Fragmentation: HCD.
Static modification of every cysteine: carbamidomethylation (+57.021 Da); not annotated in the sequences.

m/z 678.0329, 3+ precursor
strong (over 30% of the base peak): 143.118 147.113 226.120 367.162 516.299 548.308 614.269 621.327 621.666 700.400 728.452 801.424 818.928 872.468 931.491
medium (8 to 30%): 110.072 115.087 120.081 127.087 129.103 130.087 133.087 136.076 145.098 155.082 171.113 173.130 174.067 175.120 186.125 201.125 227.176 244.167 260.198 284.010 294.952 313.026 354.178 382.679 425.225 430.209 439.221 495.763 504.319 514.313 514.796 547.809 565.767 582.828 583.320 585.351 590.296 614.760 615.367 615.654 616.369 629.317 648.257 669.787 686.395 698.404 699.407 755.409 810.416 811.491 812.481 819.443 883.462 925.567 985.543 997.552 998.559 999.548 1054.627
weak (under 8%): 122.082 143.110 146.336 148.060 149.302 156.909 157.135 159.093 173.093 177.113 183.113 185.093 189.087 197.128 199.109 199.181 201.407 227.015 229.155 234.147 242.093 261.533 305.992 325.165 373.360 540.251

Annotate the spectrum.
147.113 y1; 244.167 y2; 514.313 y4; 585.351 y5; 686.395 y6; 801.424 y7; 872.468 y8; 985.543 y9; 818.928 y14++; 931.491 y16++; 621.327 y16+++; 171.113 b2; 129.103 y1-H2O; 130.087 y1-NH3; 810.416 y14-NH3++; 143.118 a2; 354.178 internal-PQQ; 110.072 imm. H; 159.093 imm. W; 621.666 y16+++ isotope

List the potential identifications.
GLPQQWHSLLADTANRPK - 99%